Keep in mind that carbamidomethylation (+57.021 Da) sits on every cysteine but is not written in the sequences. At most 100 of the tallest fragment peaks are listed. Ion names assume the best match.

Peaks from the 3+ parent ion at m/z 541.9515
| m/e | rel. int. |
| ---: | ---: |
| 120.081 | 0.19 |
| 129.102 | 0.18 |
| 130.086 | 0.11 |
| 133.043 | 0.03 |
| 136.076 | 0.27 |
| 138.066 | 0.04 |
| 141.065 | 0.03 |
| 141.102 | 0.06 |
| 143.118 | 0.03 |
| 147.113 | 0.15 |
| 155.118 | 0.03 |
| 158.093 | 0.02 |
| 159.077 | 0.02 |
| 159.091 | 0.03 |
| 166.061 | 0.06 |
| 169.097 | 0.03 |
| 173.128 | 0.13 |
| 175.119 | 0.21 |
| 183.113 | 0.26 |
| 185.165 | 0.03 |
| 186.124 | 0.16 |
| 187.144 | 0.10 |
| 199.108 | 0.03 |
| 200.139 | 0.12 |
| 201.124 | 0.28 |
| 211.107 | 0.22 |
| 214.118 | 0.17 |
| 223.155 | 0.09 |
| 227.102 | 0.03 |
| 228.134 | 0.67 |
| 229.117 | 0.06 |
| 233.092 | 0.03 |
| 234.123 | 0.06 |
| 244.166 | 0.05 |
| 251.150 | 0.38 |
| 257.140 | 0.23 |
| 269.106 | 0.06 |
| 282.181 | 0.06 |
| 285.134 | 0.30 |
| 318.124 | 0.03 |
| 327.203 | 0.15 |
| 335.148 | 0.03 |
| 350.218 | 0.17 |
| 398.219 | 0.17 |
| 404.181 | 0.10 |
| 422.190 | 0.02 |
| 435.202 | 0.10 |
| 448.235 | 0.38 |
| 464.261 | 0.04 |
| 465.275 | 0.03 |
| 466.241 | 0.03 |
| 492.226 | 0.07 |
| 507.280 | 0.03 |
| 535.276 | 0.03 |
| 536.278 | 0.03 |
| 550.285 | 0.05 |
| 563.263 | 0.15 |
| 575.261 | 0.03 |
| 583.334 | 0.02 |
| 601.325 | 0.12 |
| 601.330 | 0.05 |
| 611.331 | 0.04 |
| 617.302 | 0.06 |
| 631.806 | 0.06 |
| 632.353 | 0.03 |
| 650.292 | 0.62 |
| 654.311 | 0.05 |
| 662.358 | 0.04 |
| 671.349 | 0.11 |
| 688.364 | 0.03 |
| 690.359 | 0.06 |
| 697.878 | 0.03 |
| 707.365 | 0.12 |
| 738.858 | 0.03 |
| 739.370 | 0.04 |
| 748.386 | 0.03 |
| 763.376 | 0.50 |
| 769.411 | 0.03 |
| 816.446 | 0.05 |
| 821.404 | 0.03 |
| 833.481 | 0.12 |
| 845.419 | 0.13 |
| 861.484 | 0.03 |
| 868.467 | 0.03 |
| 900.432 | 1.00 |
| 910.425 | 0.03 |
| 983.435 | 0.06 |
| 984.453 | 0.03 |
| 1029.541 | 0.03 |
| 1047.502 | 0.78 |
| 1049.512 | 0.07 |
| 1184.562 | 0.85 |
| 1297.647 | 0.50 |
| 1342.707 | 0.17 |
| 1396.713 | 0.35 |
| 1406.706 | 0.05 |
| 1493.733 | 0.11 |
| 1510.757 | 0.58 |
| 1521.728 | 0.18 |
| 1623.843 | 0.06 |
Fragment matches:
175.12	y1+ +R
335.15	y2+ +C
448.24	y3+ +L
563.26	y4+ +D
650.29	y5+ +S
763.38	y6+ +L
900.43	y7+ +H
1047.50	y8+ +F
1184.56	y9+ +H
1297.65	y10+ +L
1396.71	y11+ +V
466.24	y11+++
1510.76	y12+ +N
228.13	b2+ +LN
327.20	b3+ +V
158.09	y1-NH3+
318.12	y2-NH3+
1493.73	y12-NH3+
211.11	b2-NH3+
200.14	a2+
536.28	precursor-NH3+++
1623.84	precursor+
173.13	int. LS-CO
183.11	int. LS-H2O
186.12	int. NV-CO
201.12	int. LS
214.12	int. NV
223.16	int. LH-CO
229.12	int. DL
251.15	int. LH
257.14	int. HF-CO
285.13	int. HF
350.22	int. VLH
398.22	int. LHF
422.19	int. HFH
464.26	int. NVLH
535.28	int. LHFH
120.08	immonium F
133.04	immonium C(cam)
First choice: LNVLHFHLSDLCR
Reliability: near certain, 99%
Mods: only the fixed ones; Chemical formula: C72H114N22O19S; Monoisotopic mass: 1622.8351 Da; Cleavages seen: 12 of 12; From protein: Beta-hexosaminidase (NEMVEDRAFT_v1g248668, A7T3N0); Protein's organism: Nematostella vectensis; Order not fixed by the main ion series: none

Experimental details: organism=Nematostella vectensis. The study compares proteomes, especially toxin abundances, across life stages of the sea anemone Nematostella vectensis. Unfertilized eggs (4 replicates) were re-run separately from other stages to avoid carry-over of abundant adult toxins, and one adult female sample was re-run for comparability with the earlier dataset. Proteins were digested with trypsin. Recorded on Q Exactive. These are deconvoluted peaks, so an ion of higher charge, the precursor included, can appear at its 1+ m/z.